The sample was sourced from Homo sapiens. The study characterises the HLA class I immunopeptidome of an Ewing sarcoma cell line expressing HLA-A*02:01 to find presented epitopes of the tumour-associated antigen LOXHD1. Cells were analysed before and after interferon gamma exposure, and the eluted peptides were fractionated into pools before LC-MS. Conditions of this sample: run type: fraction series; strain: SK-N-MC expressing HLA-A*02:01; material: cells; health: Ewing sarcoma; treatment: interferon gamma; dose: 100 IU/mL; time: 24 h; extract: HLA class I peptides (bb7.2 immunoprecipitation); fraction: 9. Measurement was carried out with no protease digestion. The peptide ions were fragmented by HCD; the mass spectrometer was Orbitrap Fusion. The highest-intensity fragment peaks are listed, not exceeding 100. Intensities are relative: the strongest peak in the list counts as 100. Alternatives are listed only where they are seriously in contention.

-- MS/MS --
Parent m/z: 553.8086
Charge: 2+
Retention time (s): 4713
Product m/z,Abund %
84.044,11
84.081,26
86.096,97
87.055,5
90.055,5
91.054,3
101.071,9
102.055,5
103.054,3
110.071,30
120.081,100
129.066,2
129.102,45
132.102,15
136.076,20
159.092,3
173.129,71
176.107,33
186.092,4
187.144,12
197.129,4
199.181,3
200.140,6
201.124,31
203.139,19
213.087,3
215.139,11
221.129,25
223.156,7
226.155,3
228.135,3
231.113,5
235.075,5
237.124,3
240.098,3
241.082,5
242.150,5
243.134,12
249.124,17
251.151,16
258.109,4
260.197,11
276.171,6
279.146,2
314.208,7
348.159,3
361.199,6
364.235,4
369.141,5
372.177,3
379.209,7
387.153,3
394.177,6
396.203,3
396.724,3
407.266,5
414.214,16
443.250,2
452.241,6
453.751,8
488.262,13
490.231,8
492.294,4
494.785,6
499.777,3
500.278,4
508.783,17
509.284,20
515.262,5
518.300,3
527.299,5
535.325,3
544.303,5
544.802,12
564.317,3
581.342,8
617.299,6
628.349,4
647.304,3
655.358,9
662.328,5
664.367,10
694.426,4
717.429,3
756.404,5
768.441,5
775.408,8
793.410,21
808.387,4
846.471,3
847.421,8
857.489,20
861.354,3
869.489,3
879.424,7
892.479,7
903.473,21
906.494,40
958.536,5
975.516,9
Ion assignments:
84.04 → imm E-H2O
84.08 → imm K-NH3
86.10 → imm L/I
101.07 → imm Q
102.06 → imm E
120.08 → imm F
132.10 → y1
173.13 → a2
201.12 → b2
215.14 → internal IE-CO
243.13 → internal IE
260.20 → y2
314.21 → b3
372.18 → internal IEE
443.25 → b4
453.75 → y7++
488.26 → b8++
518.30 → y4-NH3
535.33 → y4
544.80 → precursor-H2O++
664.37 → y5
793.41 → y6
847.42 → b7
906.49 → y7
975.52 → b8
Sequences that fit: {"SLIEEFQKL": "98%"}
PTMs: none
Molecular formula: C51H83N11O16
Theoretical neutral mass: 1105.6019 Da
Mass error: +0.7 ppm
Share of listed intensity explained: 48%
Cleavages seen: 6 of 8
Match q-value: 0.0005
From protein: Probable cation-transporting ATPase 13A5 (ATP13A5, Q4VNC0)